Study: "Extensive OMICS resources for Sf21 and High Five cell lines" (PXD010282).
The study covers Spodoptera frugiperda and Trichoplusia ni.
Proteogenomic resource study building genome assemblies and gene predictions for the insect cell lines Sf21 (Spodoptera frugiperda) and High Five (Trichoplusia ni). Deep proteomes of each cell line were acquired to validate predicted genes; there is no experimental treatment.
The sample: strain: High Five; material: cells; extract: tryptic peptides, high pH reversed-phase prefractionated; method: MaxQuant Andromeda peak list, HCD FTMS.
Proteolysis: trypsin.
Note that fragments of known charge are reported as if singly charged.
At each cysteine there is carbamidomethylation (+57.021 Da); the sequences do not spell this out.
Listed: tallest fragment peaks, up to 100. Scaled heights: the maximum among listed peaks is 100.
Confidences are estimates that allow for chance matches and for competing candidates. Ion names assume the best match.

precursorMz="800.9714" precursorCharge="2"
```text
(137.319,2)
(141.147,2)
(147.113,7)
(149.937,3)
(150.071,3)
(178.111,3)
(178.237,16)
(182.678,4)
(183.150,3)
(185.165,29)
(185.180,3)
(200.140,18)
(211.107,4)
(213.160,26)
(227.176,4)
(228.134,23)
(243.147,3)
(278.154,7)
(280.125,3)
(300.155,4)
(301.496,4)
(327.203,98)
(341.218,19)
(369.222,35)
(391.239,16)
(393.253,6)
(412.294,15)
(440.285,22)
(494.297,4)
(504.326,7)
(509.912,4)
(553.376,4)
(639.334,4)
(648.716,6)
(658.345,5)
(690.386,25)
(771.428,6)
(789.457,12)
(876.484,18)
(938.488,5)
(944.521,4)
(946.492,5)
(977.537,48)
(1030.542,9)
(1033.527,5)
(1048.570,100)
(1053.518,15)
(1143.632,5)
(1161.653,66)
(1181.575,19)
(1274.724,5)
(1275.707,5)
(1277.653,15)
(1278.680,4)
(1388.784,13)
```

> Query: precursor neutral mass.
1599.928 Da, the result of (m/z minus 1.00728) times 2.

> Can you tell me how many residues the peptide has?
Residue count: 15.

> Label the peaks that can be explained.
147.113 y1
278.154 y2
391.239 y3
504.326 y4
690.386 y6
789.457 y7
876.484 y8
977.537 y9
1048.570 y10
1161.653 y11
1274.724 y12
1388.784 y13
213.160 b2
327.203 b3
440.285 b4
553.376 b5
1143.632 y11-H2O
185.165 a2
412.294 a4
200.140 int(NL-CO)
227.176 int(LL)
228.134 int(NL)
300.155 int(GEI)
341.218 int(NLL)

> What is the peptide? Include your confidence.
IVNLLATSVGEILMK [near certain, 99%]

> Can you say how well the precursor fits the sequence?
Calculated m/z: 800.9708; error: +0.8 ppm.

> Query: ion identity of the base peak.
mz=1048.570; ion=y10; description=the last 10 residues (ATSVGEILMK), charge 1+

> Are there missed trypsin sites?
No missed sites.